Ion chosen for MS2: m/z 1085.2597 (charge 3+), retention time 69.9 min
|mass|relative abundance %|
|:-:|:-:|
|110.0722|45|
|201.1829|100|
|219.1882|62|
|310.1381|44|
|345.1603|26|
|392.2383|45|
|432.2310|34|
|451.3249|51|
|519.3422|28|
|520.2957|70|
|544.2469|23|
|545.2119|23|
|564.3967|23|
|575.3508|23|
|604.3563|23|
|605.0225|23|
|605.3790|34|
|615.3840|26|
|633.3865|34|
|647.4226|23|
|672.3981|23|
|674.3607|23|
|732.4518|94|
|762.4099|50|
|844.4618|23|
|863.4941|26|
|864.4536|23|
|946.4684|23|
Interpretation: (+304.21)-SQIVMLEASAENILQQDFC(+57.02)HAIK(+304.21) - 90%
Modifications: an iTRAQ 8-plex tag on the N-terminus, carbamidomethylation on C19 and an iTRAQ 8-plex tag on K23
Chemical formula: C128[13C]14H233N37[15N]2O43S2
Calculated monoisotopic mass: 3252.7096 Da
Mass error: +14.6 ppm
Cleavages seen: 7 of 22
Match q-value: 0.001
Source protein: Polyribonucleotide nucleotidyltransferase 1, mitochondrial (Pnpt1, G3V6G7)
Species: Rattus norvegicus
Stretches of unproven order: L6-A21
Assigned peaks:
b4	732.4518
b2	520.2957
y1	451.3249
immonium H	110.0722
b1	392.2383
a3	605.3790
b3	633.3865
b3-H2O	615.3840
b5	863.4941
y2	564.3967

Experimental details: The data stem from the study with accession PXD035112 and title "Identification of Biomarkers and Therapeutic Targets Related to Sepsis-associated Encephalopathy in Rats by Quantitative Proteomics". The analysed material came from Rattus norvegicus. Sample conditions: strain: Sprague-Dawley; material: whole brain tissue; time: 24 h after surgery; mixed groups: cecal ligation and puncture sepsis and sham surgery. Digestion: trypsin. Source instrument: TripleTOF 5600.